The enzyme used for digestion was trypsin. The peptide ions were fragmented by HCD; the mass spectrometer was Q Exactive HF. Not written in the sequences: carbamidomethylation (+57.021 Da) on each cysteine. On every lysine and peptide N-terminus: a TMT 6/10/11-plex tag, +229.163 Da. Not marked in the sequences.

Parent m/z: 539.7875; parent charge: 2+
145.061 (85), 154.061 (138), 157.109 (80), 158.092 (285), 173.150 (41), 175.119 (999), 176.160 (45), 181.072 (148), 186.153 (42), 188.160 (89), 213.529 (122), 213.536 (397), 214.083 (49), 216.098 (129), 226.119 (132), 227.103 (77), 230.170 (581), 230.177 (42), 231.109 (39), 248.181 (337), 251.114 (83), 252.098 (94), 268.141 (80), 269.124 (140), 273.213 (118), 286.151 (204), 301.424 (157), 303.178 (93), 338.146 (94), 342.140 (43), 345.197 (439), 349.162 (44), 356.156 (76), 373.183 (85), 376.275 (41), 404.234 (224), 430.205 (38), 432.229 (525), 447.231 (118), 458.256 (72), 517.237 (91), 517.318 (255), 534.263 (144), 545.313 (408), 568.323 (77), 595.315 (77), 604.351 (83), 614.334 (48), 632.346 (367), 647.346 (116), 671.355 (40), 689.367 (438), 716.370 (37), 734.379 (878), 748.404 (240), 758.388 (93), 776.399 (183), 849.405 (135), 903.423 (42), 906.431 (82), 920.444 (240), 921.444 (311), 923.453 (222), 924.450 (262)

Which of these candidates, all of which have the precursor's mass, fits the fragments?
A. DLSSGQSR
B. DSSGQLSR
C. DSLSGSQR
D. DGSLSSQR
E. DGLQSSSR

C

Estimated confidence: 0.99
Fragment matches:
internal SG	145.061
y1-H2O	157.109
y1-NH3	158.092
y1	175.119
internal SQ	216.098
cleaved tag	230.170
y2-NH3	286.151
y2	303.178
b1	345.197
y3-NH3	373.183
a2	404.234
y4-NH3	430.205
b2	432.229
y4	447.231
y5-NH3	517.237
a3	517.318
y5	534.263
b3	545.313
a4	604.351
b4-H2O	614.334
b4	632.346
y6	647.346
b5-H2O	671.355
b5	689.367
y7-H2O	716.370
y7	734.379
a6	748.404
b6-H2O	758.388
b6	776.399